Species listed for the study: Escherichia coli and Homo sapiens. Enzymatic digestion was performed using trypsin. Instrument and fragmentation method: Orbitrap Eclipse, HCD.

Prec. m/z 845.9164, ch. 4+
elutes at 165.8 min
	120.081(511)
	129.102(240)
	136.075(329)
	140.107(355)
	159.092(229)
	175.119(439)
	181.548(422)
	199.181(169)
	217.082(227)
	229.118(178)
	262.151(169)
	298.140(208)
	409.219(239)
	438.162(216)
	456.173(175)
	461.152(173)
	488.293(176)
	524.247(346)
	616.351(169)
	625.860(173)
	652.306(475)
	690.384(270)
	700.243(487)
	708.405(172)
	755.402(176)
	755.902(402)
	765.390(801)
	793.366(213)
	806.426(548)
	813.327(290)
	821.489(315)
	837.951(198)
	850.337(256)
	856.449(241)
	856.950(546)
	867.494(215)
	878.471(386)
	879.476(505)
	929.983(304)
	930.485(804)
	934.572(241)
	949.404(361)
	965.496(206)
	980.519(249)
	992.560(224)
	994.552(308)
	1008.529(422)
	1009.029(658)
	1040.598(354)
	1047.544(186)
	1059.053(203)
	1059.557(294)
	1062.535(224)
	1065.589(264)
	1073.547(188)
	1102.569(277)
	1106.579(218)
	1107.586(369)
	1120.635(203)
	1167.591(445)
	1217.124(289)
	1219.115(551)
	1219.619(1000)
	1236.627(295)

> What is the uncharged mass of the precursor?
The neutral mass is 3379.636 Da, from (m/z − 1.00728) × 4.

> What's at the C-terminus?
Arginine (R).

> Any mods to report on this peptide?
Yes, it bears carbamidomethylation on K21.

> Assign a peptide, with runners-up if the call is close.
WGDAGAEYVVESTGVFTTMEK(+57.02)AGAHLQGGAKR
Probability correct: 85%

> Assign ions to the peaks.
| m/z | ion |
|---|---|
| 930.485 | y17^2+ |
| 1009.029 | y19^2+ M+1 |
| 806.426 | y15^2+ |
| 856.950 | y16^2+ |
| 120.081 | immonium F |
| 175.119 | y1 |
| 1008.529 | y19^2+ |
| 755.902 | y14^2+ |
| 949.404 | b9 |
| 136.075 | immonium Y |
| 994.552 | y10 |
| 1059.557 | y20^2+ M+1 |
| 1102.569 | y21^2+ |
| 690.384 | y13^2+ |
| 1065.589 | y11 |
| 850.337 | b8 |
| 159.092 | immonium W |
| 965.496 | y27^3+ |
| 1059.053 | y20^2+ |
| 488.293 | y5 |
| 625.860 | y12^2+ |
| 616.351 | y6 |

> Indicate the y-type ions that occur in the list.
y1, y5, y6, y10, y11, y12, y13, y14, y15, y16, y17, y19, y20, y21 and y27.

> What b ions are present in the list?
b8 and b9.

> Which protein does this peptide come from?
Glyceraldehyde-3-phosphate dehydrogenase (GAPDH, P04406, Homo sapiens), residues 87 to 118.

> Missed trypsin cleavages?
Yes, 1: after K31.